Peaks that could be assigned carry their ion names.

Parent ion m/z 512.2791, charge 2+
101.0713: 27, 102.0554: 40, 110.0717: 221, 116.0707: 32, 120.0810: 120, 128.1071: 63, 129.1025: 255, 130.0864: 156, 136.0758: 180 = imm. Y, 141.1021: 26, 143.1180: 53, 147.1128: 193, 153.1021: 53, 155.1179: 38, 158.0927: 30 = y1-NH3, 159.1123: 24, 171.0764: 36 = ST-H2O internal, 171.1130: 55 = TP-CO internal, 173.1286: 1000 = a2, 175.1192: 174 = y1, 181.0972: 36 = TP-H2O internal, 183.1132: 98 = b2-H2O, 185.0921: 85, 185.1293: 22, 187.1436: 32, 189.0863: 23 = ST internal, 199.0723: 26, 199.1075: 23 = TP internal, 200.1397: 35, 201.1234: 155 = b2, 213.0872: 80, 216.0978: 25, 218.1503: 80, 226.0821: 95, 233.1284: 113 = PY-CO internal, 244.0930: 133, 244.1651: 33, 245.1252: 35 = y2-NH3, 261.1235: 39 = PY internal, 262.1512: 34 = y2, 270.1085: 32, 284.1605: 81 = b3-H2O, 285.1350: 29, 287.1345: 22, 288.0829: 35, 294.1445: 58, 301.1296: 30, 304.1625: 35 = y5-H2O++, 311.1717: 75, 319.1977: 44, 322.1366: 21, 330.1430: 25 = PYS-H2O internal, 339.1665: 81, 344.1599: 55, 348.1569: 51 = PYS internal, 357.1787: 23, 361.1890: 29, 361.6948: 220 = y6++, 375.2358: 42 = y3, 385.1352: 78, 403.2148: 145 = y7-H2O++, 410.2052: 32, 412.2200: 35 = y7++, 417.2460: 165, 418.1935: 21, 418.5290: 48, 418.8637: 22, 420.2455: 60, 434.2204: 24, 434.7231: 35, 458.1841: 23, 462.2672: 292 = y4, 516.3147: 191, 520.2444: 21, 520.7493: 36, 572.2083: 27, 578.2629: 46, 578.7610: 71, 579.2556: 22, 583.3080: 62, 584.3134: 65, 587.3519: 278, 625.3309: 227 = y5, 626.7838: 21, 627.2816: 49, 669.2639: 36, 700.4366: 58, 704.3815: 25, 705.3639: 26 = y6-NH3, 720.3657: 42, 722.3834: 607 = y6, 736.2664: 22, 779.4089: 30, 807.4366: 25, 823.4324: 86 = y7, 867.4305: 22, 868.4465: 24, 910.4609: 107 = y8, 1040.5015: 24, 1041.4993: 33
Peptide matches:
* LSTPYSISR (99%)
Mods: none; Molecular formula: C45H74N12O15; Monoisotopic mass: 1022.5397 Da; Error: +3.9 ppm; Explained intensity: 49%; Bonds covered: 8 of 8; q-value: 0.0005; Measured neutral mass: 1022.544 Da; Order taken from the database: none

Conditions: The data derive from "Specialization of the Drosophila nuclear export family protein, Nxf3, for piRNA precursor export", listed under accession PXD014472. The sample was taken from Drosophila melanogaster. The study asks how piRNA precursors from dual-strand clusters in Drosophila ovaries are exported from the nucleus, and identifies Bootlegger and Nxf3 as required factors. Nxf3 was immunoprecipitated from wild-type ovaries and its co-purifying proteins were identified by mass spectrometry. The sample: strain: w1118; material: ovary; genotype: wild type (control); time: 3-5 days old; treatment: Nxf3 immunoprecipitation; extract: anti-Nxf3 immunoprecipitate, on-bead trypsin digest. Protease used: trypsin. Fragmentation by HCD; spectra measured on Q Exactive HF.